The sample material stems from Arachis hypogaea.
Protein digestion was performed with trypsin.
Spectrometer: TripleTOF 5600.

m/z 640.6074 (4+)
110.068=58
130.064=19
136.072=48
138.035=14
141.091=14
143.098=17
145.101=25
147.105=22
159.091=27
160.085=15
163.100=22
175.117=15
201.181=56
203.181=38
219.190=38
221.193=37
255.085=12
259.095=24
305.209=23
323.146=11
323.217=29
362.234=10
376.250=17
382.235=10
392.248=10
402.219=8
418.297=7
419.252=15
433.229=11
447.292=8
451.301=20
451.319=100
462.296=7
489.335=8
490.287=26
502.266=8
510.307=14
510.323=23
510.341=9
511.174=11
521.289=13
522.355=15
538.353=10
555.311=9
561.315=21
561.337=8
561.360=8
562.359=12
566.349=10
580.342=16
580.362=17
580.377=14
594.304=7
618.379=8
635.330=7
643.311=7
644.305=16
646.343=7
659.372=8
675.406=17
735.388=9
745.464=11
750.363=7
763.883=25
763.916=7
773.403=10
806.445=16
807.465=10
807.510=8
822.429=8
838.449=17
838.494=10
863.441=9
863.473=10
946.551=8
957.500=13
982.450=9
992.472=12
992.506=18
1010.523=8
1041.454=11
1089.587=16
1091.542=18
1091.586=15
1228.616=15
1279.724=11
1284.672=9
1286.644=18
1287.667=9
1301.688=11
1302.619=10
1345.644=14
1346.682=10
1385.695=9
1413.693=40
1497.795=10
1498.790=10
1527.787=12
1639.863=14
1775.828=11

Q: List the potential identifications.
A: [+304.2054]-SENLDEVHGQLLINIEK[+304.2054]
ID confidence: almost certain, 99%
Could also be: n/a

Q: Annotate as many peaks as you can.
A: 392.248 is b1 | 451.319 is y1 | 521.289 is b2 | 562.359 is y2-18 | 580.362 is y2 | 635.330 is b3 | 643.311 is b9^2 | 763.883 is b11^2 | 863.441 is b5 | 992.472 is b6 | 1091.542 is b7 | 1228.616 is b8 | 1385.695 is a10 | 1413.693 is b10 | 1639.863 is b12

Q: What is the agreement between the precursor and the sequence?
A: -6.3 ppm, based on a calculated m/z of 640.6114.